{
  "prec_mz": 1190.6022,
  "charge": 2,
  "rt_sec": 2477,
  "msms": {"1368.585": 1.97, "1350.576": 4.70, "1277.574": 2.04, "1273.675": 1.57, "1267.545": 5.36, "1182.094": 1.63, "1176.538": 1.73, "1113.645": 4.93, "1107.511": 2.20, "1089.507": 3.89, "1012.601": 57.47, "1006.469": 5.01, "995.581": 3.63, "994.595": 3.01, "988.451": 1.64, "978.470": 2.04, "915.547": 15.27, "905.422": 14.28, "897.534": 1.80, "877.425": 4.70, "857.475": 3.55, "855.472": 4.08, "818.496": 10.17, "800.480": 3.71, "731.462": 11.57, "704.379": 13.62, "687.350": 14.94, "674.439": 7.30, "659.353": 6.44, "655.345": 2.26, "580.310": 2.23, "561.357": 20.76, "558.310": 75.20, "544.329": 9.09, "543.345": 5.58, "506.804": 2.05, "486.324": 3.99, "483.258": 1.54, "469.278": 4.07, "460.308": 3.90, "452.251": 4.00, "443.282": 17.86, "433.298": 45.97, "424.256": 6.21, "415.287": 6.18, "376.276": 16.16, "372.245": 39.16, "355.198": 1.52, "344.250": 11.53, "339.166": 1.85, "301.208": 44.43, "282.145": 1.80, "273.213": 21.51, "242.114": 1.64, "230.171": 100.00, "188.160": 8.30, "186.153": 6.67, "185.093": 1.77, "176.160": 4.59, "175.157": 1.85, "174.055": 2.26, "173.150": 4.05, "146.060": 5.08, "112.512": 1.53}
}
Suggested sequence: [TMT6plex]-AAADEW[Dioxidation]TTC[Carbamidomethyl]TPPSGLQGK[TMT6plex]
Match probability: 90%
Mods: a TMT 6/10/11-plex tag on the N-terminus, dioxidation on W6, carbamidomethylation on C9 and a TMT 6/10/11-plex tag on K18
Chemical formula: C96[13C]8H164N24[15N]2O35S
Calculated mass: 2379.1782 Da
Precursor error: +4.9 ppm
Share of listed intensity explained: 88%
Bond coverage: 17 of 17
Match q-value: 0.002
Source protein: Titin (Ttn, A2ASS6)
Location: 26833-26850
Neutral mass: 2379.190 Da
Stretches of unproven order: none
Assignments: {"185.093": "int(PS)", "230.171": "tag ion", "242.114": "int(PSG)", "273.213": "a1+", "282.145": "int(PPS)", "301.208": "b1+", "339.166": "int(PPSG)", "344.250": "a2+", "355.198": "int(PSGL)", "372.245": "b2+", "376.276": "y1+", "415.287": "a3+", "433.298": "y2+", "443.282": "b3+", "452.251": "int(PPSGL)", "483.258": "int(PSGLQ)", "543.345": "y3-H2O+", "544.329": "y3-NH3+", "558.310": "b4+", "561.357": "y3+", "580.310": "int(PPSGLQ)", "659.353": "a5+", "674.439": "y4+", "687.350": "b5+", "731.462": "y5+", "800.480": "y6-H2O+", "818.496": "y6+", "877.425": "a6+", "897.534": "y7-H2O+", "905.422": "b6+", "915.547": "y7+", "978.470": "a7+", "988.451": "b7-H2O+", "994.595": "y8-H2O+", "995.581": "y8-NH3+", "1006.469": "b7+", "1012.601": "y8+", "1089.507": "b8-H2O+", "1107.511": "b8+", "1113.645": "y9+", "1182.094": "prec-NH3++", "1267.545": "b9+", "1273.675": "y10+", "1350.576": "b10-H2O+", "1368.585": "b10+"}

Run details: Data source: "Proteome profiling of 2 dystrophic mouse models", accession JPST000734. This sample is of Mus musculus origin. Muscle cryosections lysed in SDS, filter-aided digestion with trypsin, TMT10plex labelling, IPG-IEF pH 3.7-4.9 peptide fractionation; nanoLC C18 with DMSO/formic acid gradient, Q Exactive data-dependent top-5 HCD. The sample: strain: C57BL/6 background; material: tibialis anterior muscle; health: mixed: healthy and Duchenne muscular dystrophy models; time: 80 weeks of age; multiplexed genotypes: wild type, mdx, mdx52 (3 mice each); fraction: IEF fraction 39. Digestion of the proteins employed trypsin. Fragmentation was carried out by HCD, with Q Exactive as the instrument.